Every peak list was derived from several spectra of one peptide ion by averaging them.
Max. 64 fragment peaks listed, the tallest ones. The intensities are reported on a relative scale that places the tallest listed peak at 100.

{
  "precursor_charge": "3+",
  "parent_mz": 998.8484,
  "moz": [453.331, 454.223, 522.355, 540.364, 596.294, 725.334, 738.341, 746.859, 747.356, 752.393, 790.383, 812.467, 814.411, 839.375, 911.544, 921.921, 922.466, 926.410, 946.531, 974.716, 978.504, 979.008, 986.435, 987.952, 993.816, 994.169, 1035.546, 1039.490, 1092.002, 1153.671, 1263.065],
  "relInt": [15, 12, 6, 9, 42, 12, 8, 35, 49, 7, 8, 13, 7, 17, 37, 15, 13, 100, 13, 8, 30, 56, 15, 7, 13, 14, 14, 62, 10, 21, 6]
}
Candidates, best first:
- LLILSSGQVLEFDSPENLLSNEGSAFSK, probability 90%
Mods: none
Molecular formula: C133H212N32O46
Monoisotopic mass: 2993.5233 Da
Share of listed intensity explained: 69%
Backbone bonds with an ion: 12 of 27
Residues the ladder does not order: S6-Q8, L10-E11, F12-D13, P15-L18, G23-K28
Fragment assignments:
ion	m/z
b4	453.331
internal-PENL	454.223
b5-H2O	522.355
b5	540.364
y6	596.294
y7	725.334
y14-NH3^2	738.341
y14^2	746.859
y14^2 isotope	747.356
y15^2	790.383
b8	812.467
y8	839.375
b9	911.544
y9	926.410
y10	1039.490
y20^2	1092.002
b11	1153.671
y24-NH3^2	1263.065

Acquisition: Source species: Zea mays. Fragmented by CID.